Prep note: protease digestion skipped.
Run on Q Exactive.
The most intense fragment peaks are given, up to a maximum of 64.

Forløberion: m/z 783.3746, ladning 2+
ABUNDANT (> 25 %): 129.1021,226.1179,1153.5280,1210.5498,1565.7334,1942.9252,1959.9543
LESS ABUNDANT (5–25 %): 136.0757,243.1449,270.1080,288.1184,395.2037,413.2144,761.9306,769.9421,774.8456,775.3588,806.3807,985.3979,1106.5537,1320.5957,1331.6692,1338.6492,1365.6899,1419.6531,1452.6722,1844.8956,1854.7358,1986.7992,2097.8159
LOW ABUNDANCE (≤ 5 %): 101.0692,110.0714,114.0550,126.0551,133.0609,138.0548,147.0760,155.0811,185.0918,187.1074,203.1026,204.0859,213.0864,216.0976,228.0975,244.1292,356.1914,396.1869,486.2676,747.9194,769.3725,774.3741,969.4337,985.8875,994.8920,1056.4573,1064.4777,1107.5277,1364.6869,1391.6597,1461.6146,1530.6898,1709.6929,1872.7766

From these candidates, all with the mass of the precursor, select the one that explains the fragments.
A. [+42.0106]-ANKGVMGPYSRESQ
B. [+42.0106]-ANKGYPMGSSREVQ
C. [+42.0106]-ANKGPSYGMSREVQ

Option C: [+42.0106]-ANKGPSYGMSREVQ. Matches (b and y ions) = 10 for A, 11 for B and 13 for C.

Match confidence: near certain
Ion assignments: y(1) = 147.0760; y(7) = 806.3807; y(8) = 969.4337; y(10) = 1153.5280; y(11) = 1210.5498; y(12) = 1338.6492; y(13) = 1452.6722; b(1) = 114.0550; b(2) = 228.0975; b(3) = 356.1914; b(4) = 413.2144; b(12) = 1320.5957; b(13) = 1419.6531; b(4)-H2O = 395.2037; b(4)-NH3 = 396.1869; prec-H2O++ = 774.3741; prec = 1565.7334; immonium Q = 101.0692; immonium Y = 136.0757